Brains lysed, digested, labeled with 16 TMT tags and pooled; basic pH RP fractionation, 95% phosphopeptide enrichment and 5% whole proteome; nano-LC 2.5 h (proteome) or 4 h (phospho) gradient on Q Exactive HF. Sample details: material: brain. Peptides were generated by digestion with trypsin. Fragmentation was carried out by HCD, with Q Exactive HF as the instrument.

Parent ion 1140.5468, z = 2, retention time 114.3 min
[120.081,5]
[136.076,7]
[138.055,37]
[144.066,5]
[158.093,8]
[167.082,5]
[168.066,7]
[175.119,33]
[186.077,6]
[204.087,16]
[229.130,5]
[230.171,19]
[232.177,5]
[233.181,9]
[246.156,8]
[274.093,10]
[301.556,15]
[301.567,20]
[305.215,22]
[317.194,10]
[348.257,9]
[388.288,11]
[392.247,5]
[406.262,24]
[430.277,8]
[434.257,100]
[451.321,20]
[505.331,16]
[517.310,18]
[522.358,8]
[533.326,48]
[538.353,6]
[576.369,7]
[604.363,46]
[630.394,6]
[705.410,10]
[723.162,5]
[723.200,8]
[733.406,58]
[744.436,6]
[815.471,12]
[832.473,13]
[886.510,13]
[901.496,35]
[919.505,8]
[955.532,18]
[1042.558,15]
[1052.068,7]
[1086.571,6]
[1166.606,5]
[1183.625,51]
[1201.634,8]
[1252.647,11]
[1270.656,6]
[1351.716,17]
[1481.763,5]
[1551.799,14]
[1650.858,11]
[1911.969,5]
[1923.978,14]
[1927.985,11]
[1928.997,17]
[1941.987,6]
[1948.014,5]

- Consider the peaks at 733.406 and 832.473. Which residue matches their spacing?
  Difference 99.067, in line with valine (V) (residue mass 99.068).

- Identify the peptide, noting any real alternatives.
  #1 [TMTpro]-EVAEVS[Phospho]PMS[Phospho]AANISIAAR	strong

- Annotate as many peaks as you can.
  158.093: y1-NH3; 175.119: y1; 229.130: y2-NH3; 246.156: y2; 305.215: intact tag; 317.194: y3; 406.262: a1; 430.277: y4; 434.257: b1; 505.331: a2; 517.310: y5; 533.326: b2; 576.369: a3; 604.363: b3; 630.394: y6; 705.410: a4; 733.406: b4; 744.436: y7; 815.471: y8; 832.473: b5; 886.510: y9; 901.496: b6-H3PO4; 955.532: y10-H3PO4; 1086.571: y11-H3PO4; 1183.625: y12-H3PO4

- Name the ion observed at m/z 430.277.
  m/z 430.277 is labelled y4, which refers to the last 4 residues (IAAR), charge 1+.

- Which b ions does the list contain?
  b1, b2, b3, b4 and b5.

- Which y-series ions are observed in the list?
  y1, y2, y3, y4, y5, y6, y7, y8 and y9.